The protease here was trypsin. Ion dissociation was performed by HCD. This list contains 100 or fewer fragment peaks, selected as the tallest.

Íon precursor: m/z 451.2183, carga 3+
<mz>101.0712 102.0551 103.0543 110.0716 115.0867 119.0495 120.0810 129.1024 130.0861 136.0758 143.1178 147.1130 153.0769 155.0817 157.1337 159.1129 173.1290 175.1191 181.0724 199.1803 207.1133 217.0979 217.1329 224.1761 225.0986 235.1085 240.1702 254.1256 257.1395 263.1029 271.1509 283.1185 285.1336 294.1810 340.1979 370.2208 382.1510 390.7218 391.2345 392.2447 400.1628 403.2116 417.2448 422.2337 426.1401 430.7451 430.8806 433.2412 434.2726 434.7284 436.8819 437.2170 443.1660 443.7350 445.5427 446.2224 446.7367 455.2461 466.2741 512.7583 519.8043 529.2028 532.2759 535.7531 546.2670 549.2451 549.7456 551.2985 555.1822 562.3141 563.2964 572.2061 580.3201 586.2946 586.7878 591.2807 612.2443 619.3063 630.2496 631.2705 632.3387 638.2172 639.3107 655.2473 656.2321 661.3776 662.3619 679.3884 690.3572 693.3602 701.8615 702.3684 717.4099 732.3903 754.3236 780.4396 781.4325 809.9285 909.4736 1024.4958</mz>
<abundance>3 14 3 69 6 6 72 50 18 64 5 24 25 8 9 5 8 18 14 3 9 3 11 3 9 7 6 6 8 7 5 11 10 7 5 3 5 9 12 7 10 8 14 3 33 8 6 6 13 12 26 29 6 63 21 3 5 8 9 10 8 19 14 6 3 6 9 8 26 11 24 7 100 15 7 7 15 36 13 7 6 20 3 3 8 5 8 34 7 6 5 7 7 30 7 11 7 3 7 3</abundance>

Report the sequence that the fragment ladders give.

Precursor at m/z 451.2183 and 3+, hence neutral mass 1350.633 Da.

y series, reading in from the C-terminus, initial value water plus a proton (19.018):
y1 147.1130: +128.0952 = K
y3 466.2741: +319.1611 = a gap, perhaps R + Y
y4 580.3201: +114.0460 = N
y5 679.3884: +99.0683 = V
y6 780.4396: +101.0512 = T
y7 909.4736: +129.0340 = E
y8 1024.4958: +115.0222 = D
How far from the last y ion to MH+? 327.14 = an unread stretch

b ions, from the N-terminus, starting at a proton (1.007):
b1 181.0724: +180.0651 = H with the terminal +43.01
b3 443.1660: +262.0936 = a gap, perhaps D + F, or M + M
b4 572.2061: +129.0401 = E

Given the precursor mass, the b ion at 181.0724 and the y ion at 1024.4958 break bonds that are 147.08 apart: F

Together the steps give (carb)-HFDETVN[319.1611]K, with each open stretch written as its mass.

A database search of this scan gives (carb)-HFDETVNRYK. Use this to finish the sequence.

RY weighs 319.164, for the gap of 319.1611.
Its calculated mass is 1350.632 Da, and the precursor gives 1350.633.

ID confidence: 99%
Labelled peaks:
ion	m/z
immonium E	102.0551
immonium H	110.0716
immonium F	120.0810
y1-H2O	129.1024
y1-NH3	130.0861
immonium Y	136.0758
y1	147.1130
a1	153.0769
b1	181.0724
internal-FD-CO	235.1085
internal-FD	263.1029
internal-NR	271.1509
y5²⁺	340.1979
internal-VNR	370.2208
y6²⁺	390.7218
b3	443.1660
p-NH3³⁺	445.5427
y7-NH3²⁺	446.7367
y7²⁺	455.2461
y3	466.2741
y8²⁺	512.7583
y4-NH3	563.2964
b4	572.2061
y4	580.3201
y9²⁺	586.2946
b5-H2O	655.2473
y5-NH3	662.3619
y5	679.3884
b6-H2O	754.3236
y6	780.4396
y7	909.4736
y8	1024.4958